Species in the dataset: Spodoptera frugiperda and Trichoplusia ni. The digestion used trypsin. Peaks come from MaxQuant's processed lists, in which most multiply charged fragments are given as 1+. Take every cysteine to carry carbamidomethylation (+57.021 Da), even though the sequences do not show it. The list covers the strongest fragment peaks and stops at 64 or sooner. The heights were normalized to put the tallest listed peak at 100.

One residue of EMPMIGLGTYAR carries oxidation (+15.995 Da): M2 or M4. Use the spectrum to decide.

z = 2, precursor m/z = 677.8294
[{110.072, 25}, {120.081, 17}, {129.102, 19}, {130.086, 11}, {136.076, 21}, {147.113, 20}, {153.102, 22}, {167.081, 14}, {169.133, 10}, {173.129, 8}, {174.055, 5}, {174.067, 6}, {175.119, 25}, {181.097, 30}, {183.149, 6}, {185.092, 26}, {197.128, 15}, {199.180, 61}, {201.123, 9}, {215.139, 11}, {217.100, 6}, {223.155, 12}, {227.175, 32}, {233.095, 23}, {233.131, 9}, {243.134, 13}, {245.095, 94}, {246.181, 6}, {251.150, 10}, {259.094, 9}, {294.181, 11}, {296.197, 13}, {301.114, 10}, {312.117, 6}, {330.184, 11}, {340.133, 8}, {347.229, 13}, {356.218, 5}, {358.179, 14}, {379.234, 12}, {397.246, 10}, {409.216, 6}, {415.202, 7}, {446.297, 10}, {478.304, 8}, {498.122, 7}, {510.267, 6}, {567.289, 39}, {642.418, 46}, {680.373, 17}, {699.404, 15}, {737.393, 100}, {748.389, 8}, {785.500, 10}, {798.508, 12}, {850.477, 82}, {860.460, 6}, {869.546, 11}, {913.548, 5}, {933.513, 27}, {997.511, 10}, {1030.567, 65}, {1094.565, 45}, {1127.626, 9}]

Position of the modification: M4. Written out: EMPM[+15.9949]IGLGTYAR. The modification must be on M4, not on M2, to fit y9 at 997.511 and y10 at 1094.565.

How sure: 99%
Peaks accounted for: 175.119: y1, 409.216: y3, 510.267: y4, 567.289: y5, 680.373: y6, 737.393: y7, 850.477: y8, 997.511: y9, 1094.565: y10, 933.513: y9-CH4SO, 1030.567: y10-CH4SO, 340.133: b3-H2O, 233.095: a2, 358.179: internal PM[+15.9949]I, 415.202: internal PM[+15.9949]IG, 136.076: imm(Y)